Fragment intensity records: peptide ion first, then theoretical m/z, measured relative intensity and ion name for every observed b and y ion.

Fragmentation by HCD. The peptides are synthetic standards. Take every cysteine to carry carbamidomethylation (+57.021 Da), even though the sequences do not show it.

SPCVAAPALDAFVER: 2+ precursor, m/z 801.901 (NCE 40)
- 1017.536 | 100 "y9",
- 621.336 | 96 "y5",
- 1159.611 | 63 "y11",
- 345.123 | 55 "b3",
- 175.119 | 39 "y1",
- 1088.573 | 33 "y10",
- 1258.679 | 16 "y12",
- 185.092 | 15 "b2",
- 444.191 | 14 "b4",
- 515.228 | 9 "b5",
- 1418.710 | 9 "y13",
- 304.162 | 8 "y2",
- 550.298 | 8 "y4",
- 736.362 | 8 "y6",
- 920.484 | 7 "y8",
- 403.230 | 6 "y3",
- 849.446 | 4 "y7"

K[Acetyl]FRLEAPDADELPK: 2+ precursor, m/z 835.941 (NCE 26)
- 244.166 | 100 "y2",
- 1427.717 | 96 "b12",
- 1314.632 | 38 "b11",
- 1185.590 | 26 "b10",
- 657.820 | 23 "b11++",
- 593.299 | 20 "b10++",
- 999.526 | 20 "b8",
- 486.292 | 16 "y4",
- 787.446 | 13 "b6",
- 357.250 | 10 "y3",
- 672.356 | 9 "y6",
- 147.113 | 8 "y1",
- 716.409 | 8 "b5",
- 535.785 | 3 "b9++",
- 884.436 | 3 "y8",
- 474.282 | 2 "b3",
- 500.267 | 2 "b8++",
- 714.362 | 2 "b12++",
- 955.473 | 2 "y9",
- 1070.563 | 2 "b9"

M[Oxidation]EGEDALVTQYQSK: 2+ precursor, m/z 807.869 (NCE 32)
- 754.373 | 100 "y6",
- 277.085 | 61 "b2",
- 853.441 | 61 "y7",
- 525.267 | 52 "y4",
- 966.525 | 37 "y8",
- 234.145 | 30 "y2",
- 334.107 | 27 "b3",
- 1338.654 | 25 "y12",
- 362.203 | 24 "y3",
- 1037.563 | 23 "y9",
- 1152.589 | 23 "y10",
- 653.325 | 21 "y5",
- 463.149 | 18 "b4",
- 578.176 | 15 "b5",
- 649.213 | 11 "b6",
- 762.297 | 8 "b7",
- 147.113 | 6 "y1",
- 1281.632 | 6 "y11",
- 861.366 | 4 "b8",
- 1467.696 | 3 "y13"

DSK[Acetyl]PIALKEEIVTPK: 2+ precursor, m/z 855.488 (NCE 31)
- 244.166 | 100 "y2",
- 669.406 | 85 "y12++",
- 1337.804 | 76 "y12",
- 373.172 | 52 "b3",
- 1127.667 | 33 "y10",
- 345.213 | 32 "y3",
- 1056.630 | 23 "y9",
- 943.546 | 21 "y8",
- 754.458 | 18 "y13++",
- 815.451 | 16 "y7",
- 147.113 | 14 "y1",
- 1153.610 | 14 "b10",
- 1266.694 | 11 "b11",
- 767.430 | 10 "b7",
- 797.974 | 10 "y14++",
- 1240.751 | 9 "y11",
- 384.219 | 8 "b7++",
- 654.346 | 8 "b6",
- 564.337 | 7 "y10++",
- 1466.810 | 7 "b13",
- 444.282 | 6 "y4",
- 470.225 | 6 "b4",
- 686.408 | 6 "y6",
- 1024.567 | 5 "b9",
- 1365.762 | 5 "b12",
- 557.366 | 4 "y5",
- 583.309 | 4 "b5",
- 577.309 | 3 "b10++",
- 620.879 | 3 "y11++",
- 203.066 | 2 "b2",
- 895.525 | 2 "b8",
- 782.435 | 1 "b14++"

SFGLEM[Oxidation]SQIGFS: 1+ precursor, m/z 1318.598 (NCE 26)
- 1009.466 | 100 "b9",
- 896.382 | 96 "b8",
- 785.350 | 49 "y7",
- 681.291 | 36 "b6",
- 1213.556 | 33 "b11",
- 1066.487 | 30 "b10",
- 768.323 | 28 "b7",
- 534.256 | 21 "b5",
- 551.282 | 10 "y5",
- 405.213 | 9 "b4",
- 1084.498 | 9 "y10",
- 638.314 | 8 "y6",
- 292.129 | 7 "b3",
- 423.224 | 7 "y4",
- 914.392 | 6 "y8",
- 235.108 | 2 "b2",
- 253.118 | 2 "y2"

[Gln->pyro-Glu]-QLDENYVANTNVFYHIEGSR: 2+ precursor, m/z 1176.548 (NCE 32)
- 746.299 | 100 "b6",
- 1507.729 | 48 "y13",
- 583.236 | 43 "b5",
- 698.358 | 39 "y6",
- 1008.490 | 32 "y8",
- 448.215 | 31 "y4",
- 861.421 | 26 "y7",
- 319.172 | 25 "y3",
- 561.299 | 22 "y5",
- 1436.692 | 22 "y12",
- 340.150 | 19 "b3",
- 469.193 | 17 "b4",
- 1322.649 | 17 "y11",
- 1606.797 | 15 "y14",
- 845.368 | 14 "b7",
- 1221.601 | 13 "y10",
- 1107.558 | 9 "y9",
- 175.119 | 7 "y1",
- 225.123 | 5 "b2",
- 754.368 | 5 "y13++",
- 718.849 | 3 "y12++",
- 803.902 | 3 "y14++",
- 916.405 | 3 "b8",
- 1131.495 | 3 "b10",
- 1344.607 | 3 "b12",
- 262.151 | 2 "y2",
- 661.828 | 2 "y11++",
- 885.434 | 2 "y15++",
- 1769.861 | 2 "y15",
- 942.455 | 1 "y16++",
- 1006.977 | 1 "y17++",
- 1064.490 | 1 "y18++",
- 1791.797 | 1 "b15"

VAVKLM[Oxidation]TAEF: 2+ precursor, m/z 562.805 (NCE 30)
- 166.086 | 100 "y1",
- 171.113 | 67 "b2",
- 830.480 | 34 "b8",
- 959.523 | 30 "b9",
- 380.225 | 27 "b7++",
- 954.496 | 24 "y8",
- 759.443 | 22 "b7",
- 1025.534 | 13 "y9",
- 658.396 | 12 "b6",
- 855.428 | 12 "y7",
- 295.129 | 11 "y2",
- 270.181 | 9 "b3",
- 415.744 | 9 "b8++",
- 329.701 | 6 "b6++",
- 511.360 | 6 "b5"

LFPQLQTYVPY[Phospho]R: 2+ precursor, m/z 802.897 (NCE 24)
- 672.821 | 100 "y10++",
- 515.201 | 16 "y3",
- 878.381 | 7 "y6",
- 1344.635 | 6 "y10",
- 614.270 | 5 "y4",
- 746.355 | 5 "y11++",
- 1119.523 | 5 "y8",
- 599.355 | 4 "b5",
- 1090.593 | 4 "b9",
- 777.333 | 2 "y5",
- 991.525 | 2 "b8",
- 1006.439 | 2 "y7",
- 175.119 | 1 "y1",
- 261.160 | 1 "b2",
- 727.414 | 1 "b6"

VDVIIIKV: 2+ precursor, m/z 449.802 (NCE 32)
- 246.181 | 100 "y2",
- 215.103 | 88 "b2",
- 359.265 | 47 "y3",
- 472.349 | 42 "y4",
- 585.433 | 39 "y5",
- 314.171 | 37 "b3",
- 799.529 | 34 "y7",
- 684.502 | 22 "y6",
- 427.255 | 15 "b4",
- 118.086 | 8 "y1",
- 540.339 | 3 "b5",
- 293.220 | 2 "y5++",
- 781.518 | 2 "b7"

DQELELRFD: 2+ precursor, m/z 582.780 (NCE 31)
- 921.468 | 100 "y7",
- 244.093 | 82 "b2",
- 792.425 | 80 "y6",
- 679.341 | 77 "y5",
- 550.298 | 58 "y4",
- 373.135 | 41 "b3",
- 437.214 | 26 "y3",
- 281.113 | 10 "y2",
- 516.261 | 8 "b8++",
- 884.447 | 7 "b7",
- 486.219 | 6 "b4",
- 134.045 | 2 "y1",
- 442.727 | 2 "b7++"

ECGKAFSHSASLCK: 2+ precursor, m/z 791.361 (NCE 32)
- 307.143 | 100 "y2",
- 1107.525 | 89 "y10",
- 889.420 | 71 "y8",
- 1036.488 | 50 "y9",
- 726.840 | 41 "y13++",
- 802.388 | 36 "y7",
- 290.081 | 32 "b2",
- 578.297 | 30 "y5",
- 1292.642 | 30 "y12",
- 507.260 | 29 "y4",
- 665.329 | 28 "y6",
- 147.113 | 26 "y1",
- 646.824 | 25 "y12++",
- 420.228 | 24 "y3",
- 546.234 | 24 "b5"

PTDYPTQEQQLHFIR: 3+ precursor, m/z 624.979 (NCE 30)
- 698.870 | 100 "y11++",
- 314.135 | 32 "b3",
- 572.330 | 30 "y4",
- 780.402 | 28 "y12++",
- 435.271 | 20 "y3",
- 199.108 | 19 "b2",
- 685.414 | 17 "y5",
- 477.198 | 15 "b4",
- 813.473 | 15 "y6",
- 175.119 | 14 "y1",
- 888.439 | 14 "y14++",
- 1070.574 | 14 "y8",
- 650.344 | 13 "y10++",
- 837.915 | 13 "y13++",
- 941.532 | 13 "y7",
- 288.203 | 7 "y2",
- 599.820 | 6 "y9++",
- 1198.633 | 6 "y9",
- 1396.733 | 6 "y11",
- 1299.680 | 5 "y10",
- 286.669 | 4 "y4++",
- 803.357 | 3 "b7",
- 343.211 | 2 "y5++",
- 535.791 | 2 "y8++",
- 574.251 | 2 "b5",
- 675.298 | 2 "b6",
- 719.833 | 2 "b12++",
- 932.400 | 2 "b8",
- 471.269 | 1 "y7++",
- 1188.517 | 1 "b10"

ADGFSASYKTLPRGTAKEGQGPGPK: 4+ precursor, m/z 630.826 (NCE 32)
- 778.745 | 100 "y23+++",
- 710.715 | 99 "y21+++",
- 797.439 | 57 "y16++",
- 681.704 | 50 "y20+++",
- 658.025 | 44 "y19+++",
- 861.487 | 43 "y17++",
- 817.087 | 42 "y24+++",
- 759.738 | 36 "y22+++",
- 187.071 | 35 "b2",
- 640.341 | 24 "y7",
- 244.093 | 23 "b3",
- 986.534 | 22 "y19++",
- 574.660 | 19 "y17+++",
- 455.261 | 18 "y5",
- 690.373 | 18 "y14++",
- 943.018 | 18 "y18++",
- 746.915 | 16 "y15++",
- 147.113 | 13 "y1",
- 1022.053 | 13 "y20++",
- 629.015 | 12 "y18+++",
- 769.384 | 12 "y8",
- 244.166 | 8 "y2",
- 812.410 | 8 "b16++",
- 876.457 | 7 "b17++",
- 583.320 | 6 "y6",
- 292.164 | 5 "y6++"

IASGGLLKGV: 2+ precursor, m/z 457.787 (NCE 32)
- 185.128 | 100 "b2",
- 730.446 | 99 "y8",
- 303.203 | 90 "y3",
- 801.483 | 72 "y9",
- 416.287 | 36 "y4",
- 643.414 | 24 "y7",
- 386.203 | 20 "b5",
- 499.287 | 17 "b6",
- 118.086 | 16 "y1",
- 586.392 | 15 "y6",
- 175.108 | 12 "y2",
- 272.160 | 8 "b3",
- 797.488 | 7 "b9",
- 529.371 | 6 "y5",
- 401.245 | 4 "y9++",
- 399.248 | 3 "b9++"